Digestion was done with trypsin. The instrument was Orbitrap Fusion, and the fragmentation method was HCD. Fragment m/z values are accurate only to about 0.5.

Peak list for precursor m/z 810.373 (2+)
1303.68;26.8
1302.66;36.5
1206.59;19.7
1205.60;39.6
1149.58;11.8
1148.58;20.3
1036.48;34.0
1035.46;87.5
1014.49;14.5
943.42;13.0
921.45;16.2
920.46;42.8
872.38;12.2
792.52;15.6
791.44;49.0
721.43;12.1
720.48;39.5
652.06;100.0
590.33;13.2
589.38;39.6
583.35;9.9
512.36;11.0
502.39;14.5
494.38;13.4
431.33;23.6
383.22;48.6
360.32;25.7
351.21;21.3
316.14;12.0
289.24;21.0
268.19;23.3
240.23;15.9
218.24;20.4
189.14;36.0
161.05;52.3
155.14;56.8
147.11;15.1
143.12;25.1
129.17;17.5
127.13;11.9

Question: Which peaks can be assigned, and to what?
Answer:
147.11,y1
218.24,y2
289.24,y3
360.32,y4
590.33,y6
721.43,y7
920.46,y9
1035.46,y10
1148.58,y11
1205.60,y12
1302.66,y13
652.06,y13(2+)
189.14,b2
129.17,y1-18
161.05,a2
921.45,y9 M+1
1036.48,y10 M+1
1149.58,y11 M+1
1206.59,y12 M+1
1303.68,y13 M+1

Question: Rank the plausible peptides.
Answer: GMEPGIDQAMTEAAAK
Reliability: 99%
Runners-up: none close

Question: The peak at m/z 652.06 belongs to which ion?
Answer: What appears at m/z 652.06 is y13(2+), namely the last 13 residues (PGIDQAMTEAAAK), charge 2+.

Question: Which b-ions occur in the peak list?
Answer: b2.

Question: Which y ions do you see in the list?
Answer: y1, y2, y3, y4, y6, y7, y9, y10, y11, y12 and y13.

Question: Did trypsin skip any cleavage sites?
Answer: No missed sites.